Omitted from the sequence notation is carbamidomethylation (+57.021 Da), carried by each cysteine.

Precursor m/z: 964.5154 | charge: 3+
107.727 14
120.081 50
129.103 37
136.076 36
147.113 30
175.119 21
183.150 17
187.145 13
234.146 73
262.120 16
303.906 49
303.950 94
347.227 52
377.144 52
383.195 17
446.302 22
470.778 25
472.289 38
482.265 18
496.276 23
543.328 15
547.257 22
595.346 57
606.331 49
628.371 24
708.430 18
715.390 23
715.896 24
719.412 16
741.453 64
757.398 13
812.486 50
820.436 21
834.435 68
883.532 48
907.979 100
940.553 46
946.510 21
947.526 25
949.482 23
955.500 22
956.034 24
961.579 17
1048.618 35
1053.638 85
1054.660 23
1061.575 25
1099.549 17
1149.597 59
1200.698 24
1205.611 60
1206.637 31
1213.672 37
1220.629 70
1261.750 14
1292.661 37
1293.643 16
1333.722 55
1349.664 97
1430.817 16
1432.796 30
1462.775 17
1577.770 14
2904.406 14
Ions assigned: 147.113 (y1); 234.146 (y2); 347.227 (y3); 446.302 (y4); 606.331 (y5); 719.412 (y6); 834.435 (y7); 947.526 (y8); 1061.575 (y9); 1205.611 (y11); 1292.661 (y12); 1349.664 (y13); 1462.775 (y14); 1577.770 (y15); 628.371 (b6); 741.453 (b7); 812.486 (b8); 883.532 (b9); 940.553 (b10); 470.778 (b10++); 1053.638 (b11); 1200.698 (b12); 715.390 (b14++); 129.103 (y1-H2O); 262.120 (int. FN); 377.144 (int. FND); 120.081 (immonium F); 715.896 (b14++ 13C)
Proposed peptide: KLVSEAIAAGIFNDLGSGSNIDLCVISK
Probability correct: 99%
Monoisotopic mass: 2890.5110 Da
Matched intensity: 51%
Bonds covered: 21 of 27
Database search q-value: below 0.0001
Protein: Proteasome subunit beta type-7 (Psmb7, P70195)
Location: 196-223
Observed mass: 2890.524 Da

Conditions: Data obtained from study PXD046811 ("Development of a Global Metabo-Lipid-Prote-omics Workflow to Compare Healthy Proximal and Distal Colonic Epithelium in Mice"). Sample organism: Mus musculus. Conditions of this sample: genotype: wild type; health: healthy. Protein digestion was performed with trypsin. The instrument in this experiment was Q Exactive HF-X; ions were fragmented by HCD.